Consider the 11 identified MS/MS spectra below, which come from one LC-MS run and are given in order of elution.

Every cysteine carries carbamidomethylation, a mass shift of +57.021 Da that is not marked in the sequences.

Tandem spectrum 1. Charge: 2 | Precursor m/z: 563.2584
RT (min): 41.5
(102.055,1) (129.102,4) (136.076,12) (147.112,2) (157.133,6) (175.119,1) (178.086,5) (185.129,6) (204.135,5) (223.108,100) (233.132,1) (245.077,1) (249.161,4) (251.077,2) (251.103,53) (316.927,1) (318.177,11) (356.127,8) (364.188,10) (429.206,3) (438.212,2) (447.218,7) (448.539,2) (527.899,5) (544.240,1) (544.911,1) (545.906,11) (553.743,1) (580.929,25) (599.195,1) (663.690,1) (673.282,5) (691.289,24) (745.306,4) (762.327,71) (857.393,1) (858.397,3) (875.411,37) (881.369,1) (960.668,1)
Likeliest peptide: SYIAEDENGK [almost certain]
Fragment assignments:
102.055 Imm-E
129.102 y1-18
136.076 Imm-Y
147.112 y1
157.133 int(IA-28)
185.129 int(IA)
204.135 y2
223.108 a2
245.077 int(ED)
251.103 b2
318.177 y3
364.188 b3
429.206 y4-18
438.212 y8^2+
447.218 y4
544.240 y5-18
673.282 y6-18
691.289 y6
745.306 y7-17
762.327 y7
857.393 y8-18
875.411 y8

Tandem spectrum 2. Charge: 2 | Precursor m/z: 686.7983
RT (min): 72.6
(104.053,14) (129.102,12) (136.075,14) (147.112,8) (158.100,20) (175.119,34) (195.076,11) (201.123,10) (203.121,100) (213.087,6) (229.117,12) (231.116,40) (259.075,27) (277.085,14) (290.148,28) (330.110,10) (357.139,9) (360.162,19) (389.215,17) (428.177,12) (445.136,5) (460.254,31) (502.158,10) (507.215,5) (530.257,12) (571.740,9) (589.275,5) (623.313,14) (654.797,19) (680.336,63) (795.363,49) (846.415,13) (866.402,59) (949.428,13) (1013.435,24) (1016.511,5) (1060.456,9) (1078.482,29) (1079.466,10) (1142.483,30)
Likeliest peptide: MVEM(ox)ADGYAVDR [almost certain]
Fragment assignments:
104.053 Imm-M
136.075 Imm-Y
175.119 y1
201.123 int(VE-28)
203.121 a2
229.117 int(VE)
231.116 b2
259.075 int(EM(ox)-18)
277.085 int(EM(ox))
290.148 y2
360.162 b3
389.215 y3
460.254 y4
507.215 y9^2+
571.740 y10^2+
623.313 y5
654.797 prec-64^2+
680.336 y6
795.363 y7
866.402 y8
1013.435 y9
1078.482 y10-64
1142.483 y10

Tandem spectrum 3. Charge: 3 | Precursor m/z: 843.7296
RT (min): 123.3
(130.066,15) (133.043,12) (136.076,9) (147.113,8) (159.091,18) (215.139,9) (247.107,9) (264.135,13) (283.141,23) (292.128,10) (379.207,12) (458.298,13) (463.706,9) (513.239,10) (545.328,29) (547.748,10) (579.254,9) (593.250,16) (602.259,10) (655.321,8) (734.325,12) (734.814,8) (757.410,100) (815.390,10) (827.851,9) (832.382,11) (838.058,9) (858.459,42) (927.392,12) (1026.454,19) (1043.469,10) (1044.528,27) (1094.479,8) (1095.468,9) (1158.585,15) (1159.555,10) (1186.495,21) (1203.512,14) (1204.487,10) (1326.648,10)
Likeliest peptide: QYVETHGEVCPANWTPDSPTIK [highly likely]
Fragment assignments:
133.043 Imm-C(cam)
136.076 Imm-Y
147.113 y1
159.091 Imm-W
215.139 int(TI)
264.135 a2
283.141 int(PAN)
292.128 b2
379.207 y7^2+
458.298 y4
463.706 b8-18^2+
513.239 b9-18^2+
545.328 y5
593.250 b10-18^2+
602.259 b10^2+
655.321 y12-17^2+
734.325 b13-18^2+
734.814 b13-17^2+
757.410 y7
827.851 b14-17^2+
838.058 prec-17^3+
858.459 y8
927.392 b8-17
1026.454 b9-17
1043.469 b9
1044.528 y9
1158.585 y10
1186.495 b10-17
1203.512 b10
1326.648 y12

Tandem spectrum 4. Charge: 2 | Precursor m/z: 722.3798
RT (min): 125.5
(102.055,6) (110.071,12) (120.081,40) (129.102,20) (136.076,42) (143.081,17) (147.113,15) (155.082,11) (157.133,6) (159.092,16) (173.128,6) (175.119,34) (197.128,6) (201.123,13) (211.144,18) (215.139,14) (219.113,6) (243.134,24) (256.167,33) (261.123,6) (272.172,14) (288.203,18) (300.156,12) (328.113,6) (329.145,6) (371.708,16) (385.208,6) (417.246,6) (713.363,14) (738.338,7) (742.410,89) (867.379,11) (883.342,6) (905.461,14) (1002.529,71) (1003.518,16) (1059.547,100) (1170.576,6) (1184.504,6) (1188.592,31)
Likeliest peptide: AALEGPYPVEEIR [almost certain]
Fragment assignments:
102.055 Imm-E
136.076 Imm-Y
143.081 b2
155.082 int(GP)
175.119 y1
197.128 int(PV)
215.139 int(LE-28)
243.134 int(LE)
256.167 b3
261.123 int(PY)
288.203 y2
300.156 int(LEG)
371.708 y6^2+
385.208 b4
417.246 y3
742.410 y6
1002.529 y8
1059.547 y9
1170.576 y10-18
1188.592 y10

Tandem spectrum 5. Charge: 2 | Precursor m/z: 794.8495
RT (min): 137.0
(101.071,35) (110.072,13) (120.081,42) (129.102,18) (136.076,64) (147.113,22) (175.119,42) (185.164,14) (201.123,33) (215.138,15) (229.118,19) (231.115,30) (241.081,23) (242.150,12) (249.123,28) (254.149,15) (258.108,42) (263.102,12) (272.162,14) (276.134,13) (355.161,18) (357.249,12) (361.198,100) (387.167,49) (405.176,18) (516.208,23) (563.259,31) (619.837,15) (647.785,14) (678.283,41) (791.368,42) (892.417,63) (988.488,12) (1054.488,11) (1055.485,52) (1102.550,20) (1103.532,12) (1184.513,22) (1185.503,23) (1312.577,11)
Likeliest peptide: EFQEYTIDSDWR [almost certain]
Fragment assignments:
101.071 Imm-Q
120.081 Imm-F
136.076 Imm-Y
175.119 y1
201.123 int(ID-28)
215.138 int(TI)
229.118 int(ID)
249.123 a2
258.108 int(QE)
276.134 int(FQ)
361.198 y2
387.167 b3-18
405.176 b3
516.208 b4-18
563.259 y4
647.785 y10-18^2+
678.283 y5
791.368 y6
892.417 y7
1055.485 y8
1184.513 y9
1312.577 y10

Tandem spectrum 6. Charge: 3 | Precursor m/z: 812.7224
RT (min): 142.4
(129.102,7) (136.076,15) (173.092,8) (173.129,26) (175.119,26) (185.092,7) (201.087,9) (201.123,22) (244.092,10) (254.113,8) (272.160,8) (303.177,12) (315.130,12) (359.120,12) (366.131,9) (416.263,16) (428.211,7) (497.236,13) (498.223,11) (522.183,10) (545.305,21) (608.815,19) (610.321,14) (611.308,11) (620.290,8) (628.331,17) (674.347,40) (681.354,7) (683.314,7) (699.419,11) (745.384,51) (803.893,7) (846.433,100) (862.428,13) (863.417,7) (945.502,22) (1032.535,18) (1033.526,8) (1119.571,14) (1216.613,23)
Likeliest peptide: SIAENIAYGADDPSSVTAEEIQR [almost certain]
Fragment assignments:
136.076 Imm-Y
173.092 int(TA)
173.129 a2
175.119 y1
185.092 int(PS)
201.087 int(AE)
201.123 b2
244.092 int(EN)
272.160 b3
303.177 y2
315.130 int(AEN)
359.120 int(GADD)
416.263 y3
428.211 int(IAEN)
497.236 b5-18
498.223 b5-17
545.305 y4
608.815 y11^2+
610.321 b6-18
611.308 b6-17
628.331 b6
674.347 y5
681.354 b7-18
745.384 y6
846.433 y7
862.428 b8
945.502 y8
1032.535 y9
1119.571 y10
1216.613 y11

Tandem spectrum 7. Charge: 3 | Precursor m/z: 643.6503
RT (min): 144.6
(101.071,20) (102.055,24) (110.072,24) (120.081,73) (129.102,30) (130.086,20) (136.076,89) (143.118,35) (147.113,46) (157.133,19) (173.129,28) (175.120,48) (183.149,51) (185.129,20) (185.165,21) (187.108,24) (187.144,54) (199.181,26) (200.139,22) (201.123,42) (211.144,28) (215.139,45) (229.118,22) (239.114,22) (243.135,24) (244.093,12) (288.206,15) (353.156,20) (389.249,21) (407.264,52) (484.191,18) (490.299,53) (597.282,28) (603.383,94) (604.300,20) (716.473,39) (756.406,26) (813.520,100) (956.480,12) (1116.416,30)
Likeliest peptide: THNMLDDSSDPILTTIR [almost certain]
Fragment assignments:
110.072 Imm-H
175.120 y1
183.149 int(PI-28)
187.144 int(LT-28)
201.123 int(LD-28)
211.144 int(PI)
215.139 int(LT)
229.118 int(LD)
239.114 b2
288.206 y2
353.156 b3
389.249 y3
407.264 y7^2+
490.299 y4
597.282 b5
603.383 y5
716.473 y6
813.520 y7
1116.416 b10

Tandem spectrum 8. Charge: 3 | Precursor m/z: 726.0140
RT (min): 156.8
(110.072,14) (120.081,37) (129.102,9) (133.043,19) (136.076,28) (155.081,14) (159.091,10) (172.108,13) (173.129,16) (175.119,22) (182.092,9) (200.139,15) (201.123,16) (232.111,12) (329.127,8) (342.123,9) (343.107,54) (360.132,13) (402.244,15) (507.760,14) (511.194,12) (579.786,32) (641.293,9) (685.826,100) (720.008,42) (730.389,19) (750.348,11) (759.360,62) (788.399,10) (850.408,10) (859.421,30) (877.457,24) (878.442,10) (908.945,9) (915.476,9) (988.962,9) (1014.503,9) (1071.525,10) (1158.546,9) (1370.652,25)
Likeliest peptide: QACVSIFPDSGHFNVDNIR [almost certain]
Fragment assignments:
110.072 Imm-H
120.081 Imm-F
133.043 Imm-C(cam)
172.108 a2
173.129 int(SI-28)
175.119 y1
182.092 b2-18
201.123 int(SI)
342.123 b3-18
343.107 b3-17
360.132 b3
402.244 y3
507.760 y8^2+
579.786 y10^2+
641.293 b12-18^2+
685.826 y12^2+
720.008 prec-18^3+
730.389 y6
750.348 y13-18^2+
759.360 y13^2+
850.408 y15-18^2+
859.421 y15^2+
877.457 y7
908.945 y16^2+
988.962 y17^2+
1014.503 y8
1071.525 y9
1158.546 y10
1370.652 y12

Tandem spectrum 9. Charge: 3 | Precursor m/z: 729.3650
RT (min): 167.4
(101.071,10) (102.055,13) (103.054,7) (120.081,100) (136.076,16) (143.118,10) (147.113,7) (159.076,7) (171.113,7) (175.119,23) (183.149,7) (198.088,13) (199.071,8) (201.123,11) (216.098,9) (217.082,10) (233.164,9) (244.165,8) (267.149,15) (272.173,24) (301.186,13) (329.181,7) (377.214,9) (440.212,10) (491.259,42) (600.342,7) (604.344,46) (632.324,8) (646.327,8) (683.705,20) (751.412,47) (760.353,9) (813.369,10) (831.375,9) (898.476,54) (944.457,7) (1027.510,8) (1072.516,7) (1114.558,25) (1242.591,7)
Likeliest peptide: GTGLEGGTTGIQSEFFINTTR [almost certain]
Fragment assignments:
101.071 Imm-Q
102.055 Imm-E
120.081 Imm-F
143.118 int(GL-28)
159.076 b2
171.113 int(GL)
175.119 y1
198.088 b3-18
199.071 int(SE-18)
216.098 b3
217.082 int(SE)
301.186 a4
329.181 b4
377.214 y3
440.212 b5-18
491.259 y4
604.344 y5
751.412 y6
813.369 b10-18
831.375 b10
898.476 y7
944.457 b11
1027.510 y8
1072.516 b12
1114.558 y9
1242.591 y10

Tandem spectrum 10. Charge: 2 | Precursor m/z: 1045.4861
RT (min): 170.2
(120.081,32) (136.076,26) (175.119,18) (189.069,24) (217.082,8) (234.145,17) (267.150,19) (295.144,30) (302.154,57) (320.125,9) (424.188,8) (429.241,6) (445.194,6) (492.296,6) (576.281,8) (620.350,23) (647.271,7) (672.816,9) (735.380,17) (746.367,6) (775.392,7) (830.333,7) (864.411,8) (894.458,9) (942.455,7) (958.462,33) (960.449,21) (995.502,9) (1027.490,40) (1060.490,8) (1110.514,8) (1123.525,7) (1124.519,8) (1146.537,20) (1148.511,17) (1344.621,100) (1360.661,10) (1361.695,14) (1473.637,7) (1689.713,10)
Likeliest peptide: GMIVTDEPGYYEDGAFGIR [almost certain]
Fragment assignments:
120.081 Imm-F
136.076 Imm-Y
175.119 y1
189.069 b2
217.082 int(TD)
302.154 b3
445.194 int(VTDE)
492.296 y4
620.350 y6
672.816 y12^2+
735.380 y7
864.411 y8
942.455 y17-18^2+
1027.490 y9
1344.621 y12

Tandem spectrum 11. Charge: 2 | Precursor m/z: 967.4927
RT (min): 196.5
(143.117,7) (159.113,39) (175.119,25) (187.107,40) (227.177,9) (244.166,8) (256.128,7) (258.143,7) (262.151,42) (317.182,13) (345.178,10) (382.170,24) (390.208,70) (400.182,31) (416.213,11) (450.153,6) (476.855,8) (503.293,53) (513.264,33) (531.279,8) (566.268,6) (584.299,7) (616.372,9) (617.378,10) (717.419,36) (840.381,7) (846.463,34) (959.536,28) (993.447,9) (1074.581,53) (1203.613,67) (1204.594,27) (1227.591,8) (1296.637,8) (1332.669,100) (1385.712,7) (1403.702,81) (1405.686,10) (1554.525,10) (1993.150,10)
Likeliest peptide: SVSSGLAEEDLETLLQSR [almost certain]
Fragment assignments:
159.113 a2
175.119 y1
187.107 b2
227.177 int(LL)
256.128 b3-18
258.143 int(SGL)
262.151 y2
345.178 int(SSGL)
390.208 y3
400.182 b5-18
503.293 y4
513.264 b6-18
531.279 b6
584.299 b7-18
616.372 y5
717.419 y6
846.463 y7
959.536 y8
1074.581 y9
1203.613 y10
1332.669 y11
1385.712 y12-18
1403.702 y12

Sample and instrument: The biological source of the sample is Homo sapiens. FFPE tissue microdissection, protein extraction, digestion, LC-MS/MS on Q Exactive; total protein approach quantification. Recorded for this sample: material: colorectal tissue, microdissected cells (FFPE); clinical group: cancer. Spectra were acquired by HCD fragmentation.